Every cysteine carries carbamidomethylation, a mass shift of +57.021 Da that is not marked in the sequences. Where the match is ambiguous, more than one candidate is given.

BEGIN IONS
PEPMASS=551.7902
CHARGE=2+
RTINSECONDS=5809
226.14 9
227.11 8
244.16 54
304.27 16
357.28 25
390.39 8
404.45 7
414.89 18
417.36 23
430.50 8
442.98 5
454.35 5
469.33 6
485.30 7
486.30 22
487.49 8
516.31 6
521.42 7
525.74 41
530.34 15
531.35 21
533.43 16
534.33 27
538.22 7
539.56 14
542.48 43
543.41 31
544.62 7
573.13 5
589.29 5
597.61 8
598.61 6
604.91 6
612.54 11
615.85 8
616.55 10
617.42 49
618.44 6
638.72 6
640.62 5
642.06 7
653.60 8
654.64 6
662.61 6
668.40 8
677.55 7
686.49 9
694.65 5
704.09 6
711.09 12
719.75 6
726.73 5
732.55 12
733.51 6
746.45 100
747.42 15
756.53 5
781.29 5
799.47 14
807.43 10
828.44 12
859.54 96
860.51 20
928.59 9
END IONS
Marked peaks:
m/z 746.45: y6
m/z 859.54: y7
m/z 244.16: b2
m/z 617.42: y5
m/z 542.48: parent-H2O 2+
m/z 357.28: b3
m/z 417.36: y3
m/z 486.30: b4
m/z 860.51: y7 isotope
m/z 304.27: y2
m/z 530.34: y4
m/z 747.42: y6 isotope
m/z 799.47: b7
m/z 928.59: b8
m/z 226.14: b2-H2O
m/z 686.49: b6
m/z 430.50: y7 2+
m/z 668.40: b6-H2O
m/z 487.49: b4 isotope
m/z 618.44: y5 isotope
m/z 469.33: b4-NH3
Likeliest peptide: DQIESLLER
Assignment confidence: 0.99
Modifications: none
Elemental formula: C46H79N13O18
Calculated monoisotopic mass: 1101.5666 Da
Precursor error: -0.7 ppm
Cleavages seen: 7 of 8
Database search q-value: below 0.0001
Precursor neutral mass: 1101.566 Da

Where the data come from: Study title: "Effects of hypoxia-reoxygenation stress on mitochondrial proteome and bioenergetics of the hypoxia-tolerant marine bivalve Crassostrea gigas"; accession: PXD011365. The specimen is from Magallana gigas. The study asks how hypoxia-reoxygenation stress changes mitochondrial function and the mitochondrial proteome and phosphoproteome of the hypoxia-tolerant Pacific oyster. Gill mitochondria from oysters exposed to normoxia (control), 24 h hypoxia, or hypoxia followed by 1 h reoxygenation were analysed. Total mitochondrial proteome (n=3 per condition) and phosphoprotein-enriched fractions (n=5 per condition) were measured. Experimental condition: material: gill mitochondria; extract: phosphoprotein-enriched mitochondrial proteins. Digested with trypsin. Peptides were fragmented with CID. MS2 resolution: low (0.5 m/z tolerance).